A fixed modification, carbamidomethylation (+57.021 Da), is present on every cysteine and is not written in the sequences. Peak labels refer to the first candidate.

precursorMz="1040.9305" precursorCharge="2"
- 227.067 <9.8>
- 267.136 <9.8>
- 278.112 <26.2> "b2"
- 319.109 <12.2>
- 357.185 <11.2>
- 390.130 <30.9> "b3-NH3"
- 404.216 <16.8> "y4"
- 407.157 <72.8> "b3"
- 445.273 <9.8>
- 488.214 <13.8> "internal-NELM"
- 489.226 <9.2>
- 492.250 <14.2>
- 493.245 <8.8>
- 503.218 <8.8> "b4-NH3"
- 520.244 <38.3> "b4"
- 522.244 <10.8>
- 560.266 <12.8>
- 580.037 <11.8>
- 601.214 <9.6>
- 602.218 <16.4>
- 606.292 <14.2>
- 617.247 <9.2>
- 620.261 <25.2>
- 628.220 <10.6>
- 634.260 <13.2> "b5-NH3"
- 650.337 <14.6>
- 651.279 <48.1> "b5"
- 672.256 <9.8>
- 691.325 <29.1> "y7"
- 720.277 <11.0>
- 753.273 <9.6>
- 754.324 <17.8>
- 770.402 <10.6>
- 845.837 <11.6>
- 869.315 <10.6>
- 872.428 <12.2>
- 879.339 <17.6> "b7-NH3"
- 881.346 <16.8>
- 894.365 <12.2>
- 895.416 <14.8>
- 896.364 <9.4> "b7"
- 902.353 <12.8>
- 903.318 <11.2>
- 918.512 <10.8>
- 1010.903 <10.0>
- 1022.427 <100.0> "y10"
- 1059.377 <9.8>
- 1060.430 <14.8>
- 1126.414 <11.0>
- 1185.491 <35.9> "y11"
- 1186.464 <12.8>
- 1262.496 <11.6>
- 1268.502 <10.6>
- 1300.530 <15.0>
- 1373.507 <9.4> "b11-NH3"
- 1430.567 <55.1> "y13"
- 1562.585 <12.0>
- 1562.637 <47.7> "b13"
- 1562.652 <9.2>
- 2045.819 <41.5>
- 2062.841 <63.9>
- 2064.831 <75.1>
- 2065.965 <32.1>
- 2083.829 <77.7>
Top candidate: YNELMMNYSDETADEGAK, firm, 99%
Modified residues: none
Molecular formula: C86H129N21O35S2
Bond coverage: 9 of 17
Measured neutral mass: 2079.846 Da
Order not fixed by the main ion series: Y1-N2, M6-N7, S9-E11, T12-A13, E15-K18

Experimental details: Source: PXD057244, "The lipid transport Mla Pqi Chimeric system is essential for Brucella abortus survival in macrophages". Material from Brucella abortus was analysed. Experimental condition: material: cell lysate; extract: Strep-tag affinity pull-down of MpcA (MagStrep XT beads). Cleavage enzyme: trypsin. Analysis was carried out on timsTOF Pro.